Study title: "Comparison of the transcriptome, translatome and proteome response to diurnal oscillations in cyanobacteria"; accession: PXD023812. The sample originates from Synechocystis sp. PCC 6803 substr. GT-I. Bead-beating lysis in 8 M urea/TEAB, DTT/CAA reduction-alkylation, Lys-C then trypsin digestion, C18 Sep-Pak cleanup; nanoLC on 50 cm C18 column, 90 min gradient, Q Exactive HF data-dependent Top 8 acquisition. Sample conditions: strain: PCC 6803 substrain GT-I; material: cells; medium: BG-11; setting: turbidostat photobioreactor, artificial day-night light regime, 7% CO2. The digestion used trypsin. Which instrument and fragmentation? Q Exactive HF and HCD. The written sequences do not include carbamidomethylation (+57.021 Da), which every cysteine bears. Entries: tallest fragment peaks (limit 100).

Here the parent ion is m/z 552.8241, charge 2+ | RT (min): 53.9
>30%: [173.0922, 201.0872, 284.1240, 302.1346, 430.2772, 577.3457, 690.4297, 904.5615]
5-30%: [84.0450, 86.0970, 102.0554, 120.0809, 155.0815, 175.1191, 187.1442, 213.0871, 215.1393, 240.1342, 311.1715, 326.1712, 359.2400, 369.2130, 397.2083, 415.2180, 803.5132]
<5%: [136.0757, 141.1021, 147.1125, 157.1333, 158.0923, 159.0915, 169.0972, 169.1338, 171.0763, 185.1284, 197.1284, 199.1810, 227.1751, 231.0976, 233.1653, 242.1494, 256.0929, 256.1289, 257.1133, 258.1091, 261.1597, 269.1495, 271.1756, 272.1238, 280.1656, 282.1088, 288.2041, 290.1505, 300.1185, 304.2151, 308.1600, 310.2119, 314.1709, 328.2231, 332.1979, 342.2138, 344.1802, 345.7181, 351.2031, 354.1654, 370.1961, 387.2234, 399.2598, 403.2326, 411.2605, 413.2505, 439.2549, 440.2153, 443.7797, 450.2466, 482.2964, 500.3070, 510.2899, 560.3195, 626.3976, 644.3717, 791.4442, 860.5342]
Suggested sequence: AETLLFAALR
Conf.: high
Modified residues: none
Precursor mass error: -0.2 ppm
Share of listed intensity explained: 85%
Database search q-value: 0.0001
Protein: Pyruvate dehydrogenase E1 beta subunit (pdhB, P73405)
Location: 2-11
Protein's organism: Synechocystis sp.
Precursor neutral mass: 1103.634 Da
Residues whose order the peaks leave open: A1-E2
Annotated peaks: 84.0450: Imm-E-H2O; 86.0970: Imm-L/I; 102.0554: Imm-E; 120.0809: Imm-F; 157.1333: int(AL-CO); 158.0923: y1-NH3; 173.0922: a2; 175.1191: y1; 185.1284: int(AL); 187.1442: int(TL-CO); 197.1284: int(TL-H2O); 199.1810: int(LL-CO); 201.0872: b2; 213.0871: int(ET-H2O); 215.1393: int(TL); 227.1751: int(LL); 231.0976: int(ET); 233.1653: int(LF-CO); 261.1597: int(LF); 271.1756: y2-NH3; 284.1240: b3-H2O; 288.2041: y2; 290.1505: int(FAA); 302.1346: b3; 310.2119: int(TLL-H2O); 326.1712: int(ETL-H2O); 328.2231: int(TLL); 332.1979: int(LFA); 342.2138: y3-NH3; 344.1802: int(ETL); 345.7181: y6²⁺; 359.2400: y3; 387.2234: a4; 397.2083: b4-H2O; 403.2326: int(LFAA); 413.2505: y4-NH3; 415.2180: b4; 430.2772: y4; 443.7797: y8-H2O²⁺; 510.2899: b5-H2O; 560.3195: y5-NH3; 577.3457: y5; 690.4297: y6; 803.5132: y7; 904.5615: y8